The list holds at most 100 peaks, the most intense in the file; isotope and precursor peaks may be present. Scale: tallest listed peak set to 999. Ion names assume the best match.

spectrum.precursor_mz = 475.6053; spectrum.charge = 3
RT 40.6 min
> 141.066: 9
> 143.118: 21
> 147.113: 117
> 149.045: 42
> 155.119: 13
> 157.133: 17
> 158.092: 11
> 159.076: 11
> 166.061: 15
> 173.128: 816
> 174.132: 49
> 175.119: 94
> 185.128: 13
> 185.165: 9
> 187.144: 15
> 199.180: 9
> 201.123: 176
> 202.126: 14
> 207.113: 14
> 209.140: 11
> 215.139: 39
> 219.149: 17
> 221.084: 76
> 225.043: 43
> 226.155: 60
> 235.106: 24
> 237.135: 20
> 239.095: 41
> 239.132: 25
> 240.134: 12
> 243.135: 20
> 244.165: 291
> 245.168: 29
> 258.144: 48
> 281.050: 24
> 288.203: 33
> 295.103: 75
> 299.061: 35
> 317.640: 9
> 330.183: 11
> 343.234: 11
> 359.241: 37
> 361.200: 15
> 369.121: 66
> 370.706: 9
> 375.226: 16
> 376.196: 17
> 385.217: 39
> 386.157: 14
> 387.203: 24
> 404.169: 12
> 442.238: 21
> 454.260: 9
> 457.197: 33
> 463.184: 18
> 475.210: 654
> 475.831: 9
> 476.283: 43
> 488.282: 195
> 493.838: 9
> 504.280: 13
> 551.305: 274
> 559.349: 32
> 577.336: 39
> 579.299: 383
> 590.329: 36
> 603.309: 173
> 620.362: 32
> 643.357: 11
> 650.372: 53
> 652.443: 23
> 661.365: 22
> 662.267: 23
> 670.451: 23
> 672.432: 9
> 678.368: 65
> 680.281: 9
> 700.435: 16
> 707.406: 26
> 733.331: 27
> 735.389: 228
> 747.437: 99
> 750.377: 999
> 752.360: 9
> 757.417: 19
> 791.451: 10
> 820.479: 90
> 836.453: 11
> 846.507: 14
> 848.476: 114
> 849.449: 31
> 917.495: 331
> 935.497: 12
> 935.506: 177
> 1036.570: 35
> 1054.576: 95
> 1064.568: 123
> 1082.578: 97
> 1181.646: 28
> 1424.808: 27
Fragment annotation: 579.299 b5; 917.495 b9-18; 244.165 y2; 551.305 a5; 735.389 b7; 935.506 b9; 1064.568 b10-18; 147.113 y1; 848.476 b8; 747.437 y7; 1082.578 b10; 1054.576 a10; 820.479 a8; 678.368 b6; 226.155 y2-18; 650.372 a6; 258.144 internal GIS; 385.217 b3; 577.336 y5; 245.168 y2 M+1; 1181.646 b11; 1424.808 precursor; 442.238 b4; 846.507 y8; 240.134 internal GIS-18; 343.234 y3
Candidate peptides:
* LRN[Deamidated]GHVGISFVPK (good, 90%)
Chemical formula: C65H105N19O17
Calculated monoisotopic mass: 1423.7936 Da
Mass error: +0.3 ppm
Source protein: Filamin-A (FLNA, P21333)
Protein's organism: Homo sapiens
Precursor neutral mass: 1423.794 Da

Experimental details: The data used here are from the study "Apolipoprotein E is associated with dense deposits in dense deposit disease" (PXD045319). Sample source (organism): Homo sapiens. Experimental condition: material: laser-microdissected glomeruli (FFPE kidney biopsy); clinical group: C3 glomerulonephritis. Digestion enzyme: trypsin.